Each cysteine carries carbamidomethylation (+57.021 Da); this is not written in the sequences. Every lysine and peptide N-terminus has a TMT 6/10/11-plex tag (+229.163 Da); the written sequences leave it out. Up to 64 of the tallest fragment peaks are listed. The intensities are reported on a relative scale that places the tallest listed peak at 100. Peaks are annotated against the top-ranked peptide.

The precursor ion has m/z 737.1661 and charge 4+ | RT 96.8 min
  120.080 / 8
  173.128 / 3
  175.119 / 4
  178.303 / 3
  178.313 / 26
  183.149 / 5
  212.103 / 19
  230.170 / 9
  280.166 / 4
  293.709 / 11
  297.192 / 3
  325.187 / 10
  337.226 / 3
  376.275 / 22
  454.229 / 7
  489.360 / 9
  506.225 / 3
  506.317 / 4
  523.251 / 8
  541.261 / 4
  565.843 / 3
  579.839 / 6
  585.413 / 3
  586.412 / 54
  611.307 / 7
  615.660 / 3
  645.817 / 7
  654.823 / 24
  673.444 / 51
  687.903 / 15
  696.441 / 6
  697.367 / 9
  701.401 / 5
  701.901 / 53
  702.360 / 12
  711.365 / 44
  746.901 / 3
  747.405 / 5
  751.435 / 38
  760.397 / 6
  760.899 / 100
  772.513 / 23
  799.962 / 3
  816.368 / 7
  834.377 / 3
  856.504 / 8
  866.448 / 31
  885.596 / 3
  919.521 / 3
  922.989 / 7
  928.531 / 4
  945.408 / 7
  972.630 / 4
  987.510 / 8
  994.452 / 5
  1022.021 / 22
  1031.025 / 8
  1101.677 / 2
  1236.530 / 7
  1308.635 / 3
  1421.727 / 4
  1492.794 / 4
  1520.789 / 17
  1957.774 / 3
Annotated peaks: Imm-F at 120.080 | int(PN) at 212.103 | whole tag at 230.170 | y3++ at 293.709 | int(PNI) at 325.187 | y4++ at 337.226 | y1 at 376.275 | int(PNIE) at 454.229 | y2 at 489.360 | int(PNIES) at 541.261 | y3 at 586.412 | b9++ at 611.307 | b10-H2O++ at 645.817 | b10++ at 654.823 | y4 at 673.444 | b11-H2O++ at 702.360 | b11++ at 711.365 | b12++ at 760.899 | y5 at 772.513 | b14++ at 866.448 | y6 at 885.596 | b15++ at 922.989 | y7 at 972.630 | b16++ at 987.510 | b17-H2O++ at 1022.021 | b17++ at 1031.025 | y8 at 1101.677 | b10 at 1308.635 | b11 at 1421.727 | a12 at 1492.794 | b12 at 1520.789
Shortlist:
1. FRGESTQGESIVPNIESIVSPIK | high, 99%
Formula: C125[13C]8H219N31[15N]2O41; Calculated monoisotopic mass: 2944.6275 Da; Error: +2.6 ppm; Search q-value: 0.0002; Order taken from the database: F1-E9, P13-N14

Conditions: The sample comes from Arabidopsis thaliana. Conditions of this sample: strain: Col-4; material: seedlings; genotype: wild type; medium: half-strength Murashige and Skoog, 1% sucrose, agar; fraction: 5. Enzymatic digestion was performed using trypsin. Fragmentation: HCD; instrument: Orbitrap Fusion Lumos.